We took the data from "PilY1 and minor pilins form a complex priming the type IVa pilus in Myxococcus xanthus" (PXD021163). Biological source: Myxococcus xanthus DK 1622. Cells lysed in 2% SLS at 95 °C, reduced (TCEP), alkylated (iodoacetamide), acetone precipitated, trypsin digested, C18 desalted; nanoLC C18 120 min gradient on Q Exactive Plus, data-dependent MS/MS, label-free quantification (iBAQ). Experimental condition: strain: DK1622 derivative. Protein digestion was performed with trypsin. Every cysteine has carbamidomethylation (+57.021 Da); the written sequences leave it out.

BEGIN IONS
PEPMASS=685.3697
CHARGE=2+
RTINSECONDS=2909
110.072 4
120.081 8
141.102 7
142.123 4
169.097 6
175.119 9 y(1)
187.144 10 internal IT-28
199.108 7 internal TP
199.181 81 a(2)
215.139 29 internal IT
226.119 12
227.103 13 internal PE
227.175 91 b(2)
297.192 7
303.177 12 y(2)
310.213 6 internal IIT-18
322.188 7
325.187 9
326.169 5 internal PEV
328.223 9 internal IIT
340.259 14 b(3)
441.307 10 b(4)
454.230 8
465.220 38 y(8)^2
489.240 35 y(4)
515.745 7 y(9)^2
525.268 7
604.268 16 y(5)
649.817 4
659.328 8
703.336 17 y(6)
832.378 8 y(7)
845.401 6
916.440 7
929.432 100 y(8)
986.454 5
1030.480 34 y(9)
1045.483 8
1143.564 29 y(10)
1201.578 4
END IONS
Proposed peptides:
1. LIITPEVN[Deamidated]GEQR | very high, 99%
Modifications: deamidation on N8; Molecular formula: C59H100N16O21; Calculated monoisotopic mass: 1368.7249 Da; Precursor mass error: -0.0 ppm; Intensity explained: 83%; Protein: DNA-directed RNA polymerase subunit beta' (rpoC, Q1D7U2); Protein positions: 1161-1172; Observed mass: 1368.725 Da; Residues whose order the peaks leave open: G9-E10